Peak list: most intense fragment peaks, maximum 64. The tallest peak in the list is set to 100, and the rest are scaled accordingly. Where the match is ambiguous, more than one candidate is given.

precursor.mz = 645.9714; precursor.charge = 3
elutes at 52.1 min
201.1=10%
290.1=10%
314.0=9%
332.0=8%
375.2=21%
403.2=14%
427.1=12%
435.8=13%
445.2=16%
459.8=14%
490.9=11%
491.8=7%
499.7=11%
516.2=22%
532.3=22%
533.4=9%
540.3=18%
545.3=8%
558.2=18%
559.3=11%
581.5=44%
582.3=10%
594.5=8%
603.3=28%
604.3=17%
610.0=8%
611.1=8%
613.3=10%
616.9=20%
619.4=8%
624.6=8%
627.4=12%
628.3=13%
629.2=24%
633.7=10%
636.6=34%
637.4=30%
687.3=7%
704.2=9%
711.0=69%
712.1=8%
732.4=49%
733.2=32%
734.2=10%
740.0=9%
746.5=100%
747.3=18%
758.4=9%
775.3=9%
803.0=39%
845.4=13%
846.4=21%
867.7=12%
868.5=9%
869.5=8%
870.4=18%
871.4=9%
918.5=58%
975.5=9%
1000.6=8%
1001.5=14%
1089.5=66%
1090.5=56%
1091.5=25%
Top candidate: DSEIAMGAYQPYHLANR 0.99
Mods: none
Molecular formula: C84H126N24O27S
Calculated mass: 1934.8945 Da
Error: -1.1 ppm
Intensity explained: 41%
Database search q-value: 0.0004
Precursor neutral mass: 1934.892 Da
Residues the ladder does not order: D1-S2, M6-G7, P11-H13, L14-R17
Assigned peaks:
y7	870.4
y7++	435.8
y8++	499.7
y9++	581.5
y10++	616.9
y12++	711.0
y13++	746.5
y14++	803.0
y15++	867.7
b3	332.0
b4	445.2
b5	516.2
b7	704.2
b8	775.3
b13++	732.4
b3-H2O	314.0
b4-H2O	427.1
b6-H2O	629.2
b7-NH3	687.3
a6	619.4
y7 13C	871.4

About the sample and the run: enzyme=trypsin. Precursors were fragmented using CID. Expect fragment mass errors of up to 0.5 m/z.